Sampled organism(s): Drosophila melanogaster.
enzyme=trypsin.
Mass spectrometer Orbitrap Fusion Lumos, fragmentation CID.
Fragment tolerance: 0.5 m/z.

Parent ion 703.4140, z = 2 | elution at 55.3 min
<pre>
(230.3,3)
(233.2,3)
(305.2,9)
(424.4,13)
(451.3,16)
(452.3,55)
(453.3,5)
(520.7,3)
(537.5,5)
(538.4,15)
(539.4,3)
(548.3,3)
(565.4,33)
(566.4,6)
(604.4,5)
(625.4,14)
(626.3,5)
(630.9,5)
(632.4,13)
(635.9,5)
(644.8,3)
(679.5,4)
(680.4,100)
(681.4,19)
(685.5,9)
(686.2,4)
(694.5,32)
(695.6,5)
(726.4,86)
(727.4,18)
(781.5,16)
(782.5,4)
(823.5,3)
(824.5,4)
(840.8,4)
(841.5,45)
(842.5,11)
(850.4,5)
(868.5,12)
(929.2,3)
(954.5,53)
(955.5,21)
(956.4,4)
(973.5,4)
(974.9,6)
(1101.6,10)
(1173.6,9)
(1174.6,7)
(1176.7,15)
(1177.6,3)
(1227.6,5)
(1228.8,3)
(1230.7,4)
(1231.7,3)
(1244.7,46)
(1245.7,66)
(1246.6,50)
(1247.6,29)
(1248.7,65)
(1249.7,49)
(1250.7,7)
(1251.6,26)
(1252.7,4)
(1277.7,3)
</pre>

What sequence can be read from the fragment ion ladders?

A neutral mass of 1404.813 Da follows from the precursor at m/z 703.4140 with charge 2+.

y series, C-terminal end first, starting from the mass of water plus a proton (19.018):
y1 451.3: +432.3 = K(+304.21)
y2 538.4: +87.1 = S
y3 625.4: +87.0 = S
y4 726.4: +101.0 = T
y5 841.5: +115.1 = D
y6 954.5: +113.0 = L/I
From the end of the y ladder to the whole peptide (MH+): 451.3 = F with the terminal +304.21

The b-ion series, read from the N-terminus, with a start of 1.007 (one proton):
b1 452.3: +451.3 = F with the terminal +304.21
b2 565.4: +113.1 = L/I
b3 680.4: +115.0 = D
b4 781.5: +101.1 = T
b5 868.5: +87.0 = S
From the final b ion to the whole peptide (MH+ minus water): 519.3 = a gap (could be K(+304.21) + S, in either order)

(tmtpro)-FIDTSSK(tmtpro) matches; calculated mass 1404.811 Da. The ladders do not distinguish L from I.

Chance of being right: 99%
Marked peaks: a1 = 424.4; y1 = 451.3; b1 = 452.3; b1 iso1 = 453.3; a2 = 537.5; y2 = 538.4; y2 iso1 = 539.4; b2 = 565.4; b2 iso1 = 566.4; y3 = 625.4; y3 iso1 = 626.3; b3 = 680.4; b3 iso1 = 681.4; parent-H2O++ = 694.5; y4 = 726.4; y4 iso1 = 727.4; b4 = 781.5; b4 iso1 = 782.5; y5-H2O = 823.5; y5-NH3 = 824.5; y5 = 841.5; y5 iso1 = 842.5; b5-H2O = 850.4; b5 = 868.5; y6 = 954.5